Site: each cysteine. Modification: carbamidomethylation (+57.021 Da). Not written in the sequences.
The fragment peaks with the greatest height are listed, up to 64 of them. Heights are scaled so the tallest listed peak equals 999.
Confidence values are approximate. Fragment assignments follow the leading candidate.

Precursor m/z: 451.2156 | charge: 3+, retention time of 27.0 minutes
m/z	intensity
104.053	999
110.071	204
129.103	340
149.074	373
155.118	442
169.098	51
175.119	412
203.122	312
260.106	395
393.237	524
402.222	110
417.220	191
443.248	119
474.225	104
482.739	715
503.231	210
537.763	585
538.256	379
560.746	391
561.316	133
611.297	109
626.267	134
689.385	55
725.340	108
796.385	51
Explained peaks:
  175.119 y1
  417.220 y4
  611.297 y6
  725.340 y7
  796.385 y8
  482.739 y10++
  260.106 b2
  474.225 y10-NH3++
  538.256 y11-NH3++
  169.098 internal PA
  104.053 imm. M
  110.071 imm. H
Best hit: MQQPAANGHGNAR
Estimated confidence: 99%
Modifications: none | Formula: C53H86N22O18S | Precursor error: +2.8 ppm | Matched intensity: 50% | Bond coverage: 7 of 12 | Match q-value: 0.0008 | Order not fixed by the main ion series: M1-Q2, P4-A5, G8-H9, G10-A12

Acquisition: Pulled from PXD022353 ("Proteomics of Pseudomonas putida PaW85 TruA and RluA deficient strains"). Sample origin: Pseudomonas putida KT2440. Recorded for this sample: strain: PaW85 (KT2440 isogenic); material: whole cells; genotype: truA deletion; medium: M9 glucose + casamino acids; time: mid-log phase. The protein sample was treated with trypsin for digestion. MS instrument: LTQ Orbitrap XL.